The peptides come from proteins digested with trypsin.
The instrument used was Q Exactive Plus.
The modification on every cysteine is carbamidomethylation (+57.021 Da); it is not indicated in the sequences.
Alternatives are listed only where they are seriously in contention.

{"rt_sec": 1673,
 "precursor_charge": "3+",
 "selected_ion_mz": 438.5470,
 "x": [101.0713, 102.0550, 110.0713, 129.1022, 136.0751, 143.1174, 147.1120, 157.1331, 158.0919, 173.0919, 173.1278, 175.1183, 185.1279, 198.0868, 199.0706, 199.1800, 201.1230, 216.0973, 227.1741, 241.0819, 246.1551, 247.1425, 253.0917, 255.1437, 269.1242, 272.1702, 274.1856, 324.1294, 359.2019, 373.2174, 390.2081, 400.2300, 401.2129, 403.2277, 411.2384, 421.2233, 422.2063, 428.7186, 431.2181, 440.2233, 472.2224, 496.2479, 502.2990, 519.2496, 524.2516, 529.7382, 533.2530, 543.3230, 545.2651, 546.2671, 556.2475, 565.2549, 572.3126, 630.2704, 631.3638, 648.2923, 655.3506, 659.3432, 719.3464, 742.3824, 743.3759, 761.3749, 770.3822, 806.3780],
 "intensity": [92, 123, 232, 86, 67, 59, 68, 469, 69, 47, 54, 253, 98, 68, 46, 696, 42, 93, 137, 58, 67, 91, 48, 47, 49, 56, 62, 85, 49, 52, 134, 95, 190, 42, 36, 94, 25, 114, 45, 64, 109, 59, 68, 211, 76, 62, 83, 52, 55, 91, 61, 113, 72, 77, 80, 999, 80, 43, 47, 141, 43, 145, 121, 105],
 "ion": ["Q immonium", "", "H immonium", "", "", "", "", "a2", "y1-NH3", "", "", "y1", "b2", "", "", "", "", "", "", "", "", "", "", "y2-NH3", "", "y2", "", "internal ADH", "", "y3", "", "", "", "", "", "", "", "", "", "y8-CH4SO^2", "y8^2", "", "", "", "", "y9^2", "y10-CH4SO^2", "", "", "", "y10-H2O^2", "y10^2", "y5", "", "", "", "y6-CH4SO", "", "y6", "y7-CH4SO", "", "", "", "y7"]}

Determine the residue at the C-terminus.
Arginine (R)

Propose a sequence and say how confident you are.
ALADHSM(+15.99)AQTPR (0.99)